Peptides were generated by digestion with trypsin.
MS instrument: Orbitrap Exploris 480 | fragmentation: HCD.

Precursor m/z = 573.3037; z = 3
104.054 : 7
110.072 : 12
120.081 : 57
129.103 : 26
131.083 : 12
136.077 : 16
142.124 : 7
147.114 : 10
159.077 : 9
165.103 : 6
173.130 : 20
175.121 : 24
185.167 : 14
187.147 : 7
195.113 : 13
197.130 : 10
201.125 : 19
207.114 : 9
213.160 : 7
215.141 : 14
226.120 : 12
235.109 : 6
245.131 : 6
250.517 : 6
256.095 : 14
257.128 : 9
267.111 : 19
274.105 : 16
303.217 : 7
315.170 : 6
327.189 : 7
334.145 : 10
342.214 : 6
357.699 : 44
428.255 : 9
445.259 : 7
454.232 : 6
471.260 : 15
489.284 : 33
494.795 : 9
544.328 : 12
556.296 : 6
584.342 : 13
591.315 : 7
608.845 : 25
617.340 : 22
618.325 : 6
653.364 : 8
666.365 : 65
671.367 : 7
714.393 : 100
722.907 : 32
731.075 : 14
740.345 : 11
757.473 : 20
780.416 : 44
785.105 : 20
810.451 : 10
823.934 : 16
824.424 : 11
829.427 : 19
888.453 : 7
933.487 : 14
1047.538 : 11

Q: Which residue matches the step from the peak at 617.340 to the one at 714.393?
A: They sit 97.053 apart, and that matches proline (P) (residue mass 97.053).

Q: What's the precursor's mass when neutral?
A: A neutral mass of 1716.889 Da follows from (m/z − 1.00728) × 3.

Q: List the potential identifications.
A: LTAANISFADPQSNIR - 99%

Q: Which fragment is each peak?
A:
  714.393 y6
  120.081 Imm-F
  357.699 y6++
  489.284 y4
  175.121 y1
  617.340 y5
  829.427 y7
  471.260 b5
  215.141 b2
  584.342 b6
  1047.538 y9
  197.130 b2-H2O
  334.145 int. FAD
  257.128 int. AAN
  653.364 b7-H2O
  187.147 a2
  671.367 b7
  454.232 b5-NH3
  315.170 int. NIS

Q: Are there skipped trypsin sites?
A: Zero missed sites.

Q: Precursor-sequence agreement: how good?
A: The calculated m/z comes out at 573.3004, for an error of +5.7 ppm.

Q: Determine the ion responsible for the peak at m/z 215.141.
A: The peak at m/z 215.141 is b2: the first 2 residues (LT), charge 1+.

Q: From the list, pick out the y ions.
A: y1, y4, y5, y6, y7 and y9.